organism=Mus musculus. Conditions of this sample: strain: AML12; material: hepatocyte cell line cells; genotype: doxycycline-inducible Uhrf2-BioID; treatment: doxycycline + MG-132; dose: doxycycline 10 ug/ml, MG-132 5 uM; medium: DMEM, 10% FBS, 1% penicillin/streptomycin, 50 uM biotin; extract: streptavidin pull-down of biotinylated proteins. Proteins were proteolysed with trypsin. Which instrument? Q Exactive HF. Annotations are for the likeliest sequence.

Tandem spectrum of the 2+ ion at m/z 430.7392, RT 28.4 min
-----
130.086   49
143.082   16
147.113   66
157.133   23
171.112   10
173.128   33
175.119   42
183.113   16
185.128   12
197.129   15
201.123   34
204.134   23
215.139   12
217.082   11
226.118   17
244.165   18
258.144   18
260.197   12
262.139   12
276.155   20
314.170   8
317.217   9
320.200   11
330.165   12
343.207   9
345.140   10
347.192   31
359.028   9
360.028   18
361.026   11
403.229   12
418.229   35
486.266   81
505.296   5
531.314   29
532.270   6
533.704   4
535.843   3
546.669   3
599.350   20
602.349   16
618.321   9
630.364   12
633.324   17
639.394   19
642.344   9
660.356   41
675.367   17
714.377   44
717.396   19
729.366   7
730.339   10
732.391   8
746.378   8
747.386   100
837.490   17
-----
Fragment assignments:
y1 +K: 147.113
y2 +E: 276.155
y3 +A: 347.192
y4 +A: 418.229
y5 +L: 531.314
y6 +E: 660.356
y7 +S: 747.386
b2 +LS: 201.123
b3 +E: 330.165
y1-NH3: 130.086
y2-H2O: 258.144
y6-H2O: 642.344
b2-H2O: 183.113
a2: 173.128
AA internal: 143.082
LA-CO internal: 157.133
LA internal: 185.128
SE internal: 217.082
ELA internal: 314.170
Top candidate: LSELAAEK
Probability: 99%
Matched intensity: 50%
Protein: WD repeat and HMG-box DNA-binding protein 1 (Wdhd1, P59328)
Location: 805-812
Residues whose order the peaks leave open: none